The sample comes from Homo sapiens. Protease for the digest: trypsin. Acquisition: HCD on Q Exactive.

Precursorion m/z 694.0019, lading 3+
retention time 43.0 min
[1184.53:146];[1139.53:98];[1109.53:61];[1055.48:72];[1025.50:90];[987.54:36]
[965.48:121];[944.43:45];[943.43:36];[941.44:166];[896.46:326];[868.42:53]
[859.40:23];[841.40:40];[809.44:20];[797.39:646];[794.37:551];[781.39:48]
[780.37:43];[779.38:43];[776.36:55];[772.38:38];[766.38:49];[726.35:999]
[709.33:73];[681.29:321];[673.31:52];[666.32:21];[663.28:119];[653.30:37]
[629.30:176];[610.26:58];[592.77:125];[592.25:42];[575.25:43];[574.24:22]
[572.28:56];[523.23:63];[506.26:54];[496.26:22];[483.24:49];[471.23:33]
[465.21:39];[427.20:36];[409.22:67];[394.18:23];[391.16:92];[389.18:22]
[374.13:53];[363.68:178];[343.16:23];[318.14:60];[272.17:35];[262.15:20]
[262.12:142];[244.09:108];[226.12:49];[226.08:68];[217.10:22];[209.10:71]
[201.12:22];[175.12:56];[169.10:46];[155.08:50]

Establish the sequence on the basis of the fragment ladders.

Precursor: m/z 694.0019; charge: 3+; neutral mass: 2078.984 Da.

In the y series, reading runs from the C-terminus and begins at water plus a proton (19.018):
y1 175.12: +156.10 = R
y3 409.22: +234.10 = a gap, perhaps A + Y, or F + S, or H + P
y4 572.28: +163.06 = Y
y5 629.30: +57.02 = G
y6 726.35: +97.05 = P
y7 797.39: +71.04 = A
y8 896.46: +99.07 = V
y9 1025.50: +129.04 = E
y10 1139.53: +114.03 = N
Last y ion to MH+: 940.46 = a gap, not read here

Reading from the N-terminal end, the b series starts at a proton (1.007):
b2 209.10: +208.09 = a gap, perhaps A + H
b4 394.18: +185.08 = a gap, perhaps A + N, or G + Q
b5 523.23: +129.05 = E
b6 610.26: +87.03 = S
b7 681.29: +71.03 = A
b8 794.37: +113.08 = L/I
b9 941.44: +147.07 = F
b10 1055.48: +114.04 = N
b11 1184.53: +129.05 = E

Together the steps give [208.09][185.08]ESALFNEVAPGY[234.10]R, with each open stretch written as its mass. Any L could be I.

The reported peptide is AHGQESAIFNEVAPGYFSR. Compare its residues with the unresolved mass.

Gap 208.09 -> AH (208.096)
Gap 185.08 -> GQ (185.080)
Gap 234.10 -> FS (234.100)
The peptide's calculated mass is 2078.981 Da.

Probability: 99%
Peak assignments: 175.12 (y1) | 409.22 (y3) | 572.28 (y4) | 629.30 (y5) | 726.35 (y6) | 363.68 (y6++) | 797.39 (y7) | 896.46 (y8) | 1025.50 (y9) | 1139.53 (y10) | 779.38 (y14++) | 209.10 (b2) | 394.18 (b4) | 523.23 (b5) | 262.12 (b5++) | 610.26 (b6) | 681.29 (b7) | 794.37 (b8) | 941.44 (b9) | 471.23 (b9++) | 1055.48 (b10) | 1184.53 (b11) | 592.77 (b11++) | 709.33 (y6-NH3) | 780.37 (y7-NH3) | 592.25 (b6-H2O) | 663.28 (b7-H2O) | 776.36 (b8-H2O) | 389.18 (b8-NH3++) | 944.43 (b18-H2O++) | 653.30 (a7) | 766.38 (a8) | 155.08 (int PG) | 169.10 (int AP) | 226.08 (int NE-H2O) | 226.12 (int APG) | 244.09 (int NE) | 318.14 (int PGY) | 343.16 (int NEV) | 391.16 (int FNE) | 465.21 (int PGYF)